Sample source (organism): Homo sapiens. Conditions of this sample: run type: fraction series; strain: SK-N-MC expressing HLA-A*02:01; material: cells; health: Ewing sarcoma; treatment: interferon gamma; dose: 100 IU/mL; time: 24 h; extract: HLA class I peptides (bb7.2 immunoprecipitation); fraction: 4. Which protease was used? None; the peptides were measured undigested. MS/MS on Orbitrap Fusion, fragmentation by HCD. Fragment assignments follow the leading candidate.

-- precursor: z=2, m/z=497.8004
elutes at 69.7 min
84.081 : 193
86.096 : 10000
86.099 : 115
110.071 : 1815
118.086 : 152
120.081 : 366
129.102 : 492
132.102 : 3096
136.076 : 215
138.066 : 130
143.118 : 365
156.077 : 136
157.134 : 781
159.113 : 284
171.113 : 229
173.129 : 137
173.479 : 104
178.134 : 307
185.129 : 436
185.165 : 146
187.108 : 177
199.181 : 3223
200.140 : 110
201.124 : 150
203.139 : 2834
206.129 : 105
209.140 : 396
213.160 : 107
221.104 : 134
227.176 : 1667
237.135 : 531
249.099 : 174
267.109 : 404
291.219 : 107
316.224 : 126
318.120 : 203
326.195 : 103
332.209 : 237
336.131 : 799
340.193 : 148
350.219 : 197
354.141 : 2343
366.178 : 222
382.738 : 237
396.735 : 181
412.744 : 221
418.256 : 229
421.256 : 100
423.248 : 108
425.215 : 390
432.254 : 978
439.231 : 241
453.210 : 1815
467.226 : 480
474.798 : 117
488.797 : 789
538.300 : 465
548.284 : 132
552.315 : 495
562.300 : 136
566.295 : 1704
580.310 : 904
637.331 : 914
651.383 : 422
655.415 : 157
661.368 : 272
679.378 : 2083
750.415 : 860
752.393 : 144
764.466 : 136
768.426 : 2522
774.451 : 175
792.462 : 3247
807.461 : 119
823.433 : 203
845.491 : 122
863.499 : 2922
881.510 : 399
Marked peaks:
86.10,L/I immonium
110.07,H immonium
132.10,y1
173.13,LS-CO internal
185.13,y2-H2O
185.17,VI-CO internal
199.18,a2
201.12,LS internal
203.14,y2
209.14,HV-CO internal
213.16,VI internal
227.18,b2
237.14,HV internal
249.10,EH-H2O internal
267.11,EH internal
316.22,y3
336.13,SEH-H2O internal
340.19,b6++
350.22,HVI internal
354.14,SEH internal
366.18,EHV internal
396.74,b7++
421.26,HVIA internal
423.25,b8-H2O++
432.25,b8++
453.21,SEHV internal
467.23,LSEH internal
488.80,parent-H2O++
552.32,a5
562.30,b5-H2O
580.31,b5
651.38,a6
661.37,b6-H2O
679.38,b6
750.42,y7-H2O
764.47,a7
768.43,y7
774.45,b7-H2O
792.46,b7
845.49,b8-H2O
863.50,b8
881.51,y8
Likeliest peptide: LLSEHVIAI [likely] or SEHLLVLAL [long shot]
Different peptides fit this precursor.